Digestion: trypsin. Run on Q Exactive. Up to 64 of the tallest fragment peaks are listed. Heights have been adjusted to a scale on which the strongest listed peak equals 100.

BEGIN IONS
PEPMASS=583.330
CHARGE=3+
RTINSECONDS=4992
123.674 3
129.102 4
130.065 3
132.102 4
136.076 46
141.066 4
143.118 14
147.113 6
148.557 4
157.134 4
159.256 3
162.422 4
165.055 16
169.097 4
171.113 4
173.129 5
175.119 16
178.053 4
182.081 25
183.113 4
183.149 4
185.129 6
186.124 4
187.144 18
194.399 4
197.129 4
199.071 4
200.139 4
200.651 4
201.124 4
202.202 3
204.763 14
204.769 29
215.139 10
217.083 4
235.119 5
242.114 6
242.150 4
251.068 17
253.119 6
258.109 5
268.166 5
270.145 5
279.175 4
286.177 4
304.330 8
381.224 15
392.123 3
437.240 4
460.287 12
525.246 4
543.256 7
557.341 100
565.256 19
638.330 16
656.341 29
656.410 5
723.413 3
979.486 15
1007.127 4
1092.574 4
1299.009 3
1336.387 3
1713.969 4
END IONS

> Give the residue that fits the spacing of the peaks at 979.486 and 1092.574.
Spacing 113.088 -> leucine or isoleucine (L/I), residue mass 113.084.

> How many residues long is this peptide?
Residue count: 15.

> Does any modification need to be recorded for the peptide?
None.

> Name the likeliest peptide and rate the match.
EYLHLPPEIVPATLR
Est. probability: 0.99
Could also be: -

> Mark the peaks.
136.076 Imm-Y, 169.097 PA internal, 175.119 y1, 186.124 y3-H2O^2+, 187.144 TL-CO internal, 197.129 VP internal, 215.139 TL internal, 268.166 VPA internal, 270.145 PAT internal, 279.175 y5^2+, 286.177 ATL internal, 437.240 LPPE internal, 460.287 y4, 525.246 b4-H2O, 543.256 b4, 557.341 y5, 638.330 b5-H2O, 656.341 b5, 656.410 y6, 979.486 b8, 1092.574 b9

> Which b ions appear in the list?
b4, b5, b8 and b9.

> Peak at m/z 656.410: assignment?
m/z 656.410, ion y6, the last 6 residues (VPATLR), charge 1+.